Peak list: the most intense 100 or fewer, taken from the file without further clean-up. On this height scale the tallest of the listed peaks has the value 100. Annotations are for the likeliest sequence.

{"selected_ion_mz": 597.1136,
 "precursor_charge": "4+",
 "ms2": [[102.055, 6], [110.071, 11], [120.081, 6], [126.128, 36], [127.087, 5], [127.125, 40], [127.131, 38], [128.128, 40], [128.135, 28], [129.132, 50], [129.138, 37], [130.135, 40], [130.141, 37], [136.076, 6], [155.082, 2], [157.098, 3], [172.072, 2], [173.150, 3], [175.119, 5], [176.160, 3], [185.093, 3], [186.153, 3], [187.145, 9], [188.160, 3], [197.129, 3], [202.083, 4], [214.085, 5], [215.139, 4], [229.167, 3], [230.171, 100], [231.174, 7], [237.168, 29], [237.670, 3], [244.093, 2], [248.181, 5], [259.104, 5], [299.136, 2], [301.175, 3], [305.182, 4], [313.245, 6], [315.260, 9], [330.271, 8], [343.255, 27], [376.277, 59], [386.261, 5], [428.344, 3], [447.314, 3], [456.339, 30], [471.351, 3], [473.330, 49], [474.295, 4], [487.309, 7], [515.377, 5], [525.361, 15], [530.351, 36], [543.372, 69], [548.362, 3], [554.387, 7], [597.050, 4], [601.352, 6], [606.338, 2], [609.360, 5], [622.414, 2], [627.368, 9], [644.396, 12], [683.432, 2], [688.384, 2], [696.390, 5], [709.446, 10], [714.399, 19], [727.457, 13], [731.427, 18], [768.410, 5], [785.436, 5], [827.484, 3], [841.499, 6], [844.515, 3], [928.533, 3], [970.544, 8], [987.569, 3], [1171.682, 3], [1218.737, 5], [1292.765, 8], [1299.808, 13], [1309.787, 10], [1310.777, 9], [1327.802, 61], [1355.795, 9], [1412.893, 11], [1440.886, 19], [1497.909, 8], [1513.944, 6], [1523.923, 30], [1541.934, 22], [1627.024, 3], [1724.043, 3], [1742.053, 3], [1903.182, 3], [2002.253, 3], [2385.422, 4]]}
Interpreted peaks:
y1 +K(tmt): 376.28
y2 +P: 473.33
y2^2: 237.17
y3 +G: 530.35
y4 +N: 644.40
y5 +S: 731.43
y6 +I: 844.52
b1 +(tmt)-L: 343.26
b2 +L: 456.34
b3 +S: 543.37
b5 +PS: 727.46
b6 +N: 841.50
b7 +E: 970.54
b8 +K(tmt): 1327.80
b9 +L: 1440.89
b10 +T: 1541.93
b12 +IS: 1742.05
y4-NH3: 627.37
y5-NH3: 714.40
y6-NH3: 827.48
b3-H2O: 525.36
b4-H2O: 622.41
b5-H2O: 709.45
b8-H2O: 1309.79
b10-H2O: 1523.92
b12-H2O: 1724.04
a1: 315.26
a2: 428.34
a3: 515.38
a8: 1299.81
a9: 1412.89
a10: 1513.94
GP-CO internal: 127.09
GP internal: 155.08
SP-CO internal: 157.10
NG internal: 172.07
SP internal: 185.09
LT-CO internal: 187.15
LT-H2O internal: 197.13
SN internal: 202.08
LT internal: 215.14
NE internal: 244.09
SNG internal: 259.10
PSN internal: 299.14
K(tmt)L internal: 471.35
EK(tmt) internal: 487.31
NEK(tmt) internal: 601.35
SNEK(tmt) internal: 688.38
PSNEK(tmt) internal: 785.44
immonium E: 102.06
cleaved tag: 230.17
tag reporter: 126.13
tag reporter: 127.13
tag reporter: 127.13
tag reporter: 128.13
tag reporter: 128.14
tag reporter: 129.13
tag reporter: 129.14
tag reporter: 130.14
tag reporter: 130.14
cleaved tag+i: 231.17
y2^2+i: 237.67
Peptide call: (tmt)-LLSPSNEK(tmt)LTISNGPK(tmt)
Confidence in the match: near certain
Modified residues: a TMT 6/10/11-plex tag on the N-terminus, a TMT 6/10/11-plex tag on K8 and a TMT 6/10/11-plex tag on K16
Chemical formula: C98[13C]12H188N23[15N]3O31
Calculated monoisotopic mass: 2384.4247 Da
Precursor mass error: +0.2 ppm
Bond coverage: 14 of 15
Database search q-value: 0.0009
Protein match: Ubiquitin carboxyl-terminal hydrolase 10 (USP10, Q14694)
Protein positions: 545-560
Residues the ladder does not order: P4-S5

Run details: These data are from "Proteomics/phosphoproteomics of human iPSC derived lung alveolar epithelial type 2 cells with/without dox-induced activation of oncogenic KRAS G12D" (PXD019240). Taxon: Homo sapiens. Recorded for this sample: strain: iPSC line with NKX2-1 GFP and SFTPC tdTomato reporters; material: iPSC-derived alveolar epithelial type 2 cells; genotype: doxycycline-inducible KRAS G12D in AAVS1; extract: whole proteome; tmt mix: doxycycline vs vehicle. The peptides result from digestion with trypsin. Which instrument? Q Exactive HF-X. The peak lists were processed by MaxQuant, which moves fragments of known charge to their 1+ m/z.